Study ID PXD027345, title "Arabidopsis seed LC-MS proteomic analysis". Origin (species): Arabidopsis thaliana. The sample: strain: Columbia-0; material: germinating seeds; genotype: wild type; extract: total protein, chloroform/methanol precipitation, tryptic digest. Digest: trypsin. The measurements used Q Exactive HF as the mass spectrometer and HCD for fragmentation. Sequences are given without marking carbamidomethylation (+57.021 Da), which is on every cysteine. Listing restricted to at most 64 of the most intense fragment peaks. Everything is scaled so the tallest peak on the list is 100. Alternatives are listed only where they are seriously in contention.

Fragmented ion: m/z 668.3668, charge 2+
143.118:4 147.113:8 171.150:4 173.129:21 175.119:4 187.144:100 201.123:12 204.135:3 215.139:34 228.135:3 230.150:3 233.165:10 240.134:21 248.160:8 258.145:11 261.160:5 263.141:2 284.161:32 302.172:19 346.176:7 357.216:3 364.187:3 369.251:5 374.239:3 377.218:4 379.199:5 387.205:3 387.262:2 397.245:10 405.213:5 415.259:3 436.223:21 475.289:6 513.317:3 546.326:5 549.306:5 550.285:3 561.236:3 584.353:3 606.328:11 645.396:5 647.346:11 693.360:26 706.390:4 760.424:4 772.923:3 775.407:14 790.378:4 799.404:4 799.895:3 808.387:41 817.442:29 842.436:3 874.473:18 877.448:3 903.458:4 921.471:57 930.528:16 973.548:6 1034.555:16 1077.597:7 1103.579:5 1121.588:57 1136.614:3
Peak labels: 147.113 y1, 248.160 y2, 379.199 y3, 436.223 y4, 549.306 y5, 606.328 y6, 693.360 y7, 808.387 y8, 921.471 y9, 1034.555 y10, 1121.588 y11, 215.139 b2, 302.172 b3, 415.259 b4, 230.150 y2-H2O, 790.378 y8-H2O, 903.458 y9-H2O, 1103.579 y11-H2O, 284.161 b3-H2O, 397.245 b4-H2O, 187.144 a2, 387.262 a4, 228.135 internal GIG, 240.134 internal SGI-H2O, 258.145 internal SGI
Call: TLSIIDSGIGMTK
Posterior probability: 99%
PTMs: none
Theoretical neutral mass: 1334.7116 Da
Matched intensity: 67%
Bond coverage: 11 of 12
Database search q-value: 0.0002
Neutral mass: 1334.719 Da
Residues the ladder does not order: T1-L2
Apparently also in the isolation window: ISYVVQGTGISGR [z=2] - 175.119 y1, 201.123 b2, 364.187 b3, 647.346 y7, 775.407 y8, 874.473 y9, 973.548 y10